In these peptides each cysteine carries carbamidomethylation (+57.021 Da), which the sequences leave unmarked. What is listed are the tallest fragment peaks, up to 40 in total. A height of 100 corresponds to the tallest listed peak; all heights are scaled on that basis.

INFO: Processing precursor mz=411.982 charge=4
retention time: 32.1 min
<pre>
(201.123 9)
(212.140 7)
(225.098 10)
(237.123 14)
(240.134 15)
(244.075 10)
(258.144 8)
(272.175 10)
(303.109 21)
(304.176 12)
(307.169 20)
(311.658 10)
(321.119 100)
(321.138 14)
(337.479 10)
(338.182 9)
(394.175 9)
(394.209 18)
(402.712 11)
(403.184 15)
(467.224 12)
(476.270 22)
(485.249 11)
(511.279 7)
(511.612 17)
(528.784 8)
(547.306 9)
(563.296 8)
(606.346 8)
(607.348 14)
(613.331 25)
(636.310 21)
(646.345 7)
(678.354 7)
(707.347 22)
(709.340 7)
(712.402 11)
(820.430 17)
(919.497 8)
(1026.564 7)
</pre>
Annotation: 613.331 (y5) | 476.270 (y4) | 307.169 (y5++) | 820.430 (b8) | 712.402 (y6) | 258.144 (y2-H2O) | 511.279 (y14+++)
Matches:
* LGALHQAELVHSLEK (prob. 90%)
Mods: none
Chemical formula: C73H121N21O22
Calculated monoisotopic mass: 1643.8995 Da
Intensity explained: 19%
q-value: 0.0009
From protein: Transmembrane GTPase-like protein (CTHT_0026580, G0S6K9)
Precursor neutral mass: 1643.899 Da
Stretches of unproven order: G2-E8, S12-K15

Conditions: Organism: Thermochaetoides thermophila. Conditions of this sample: material: purified mitochondrial complex I. Digestion enzyme: trypsin. Measured on Orbitrap Fusion Lumos (HCD).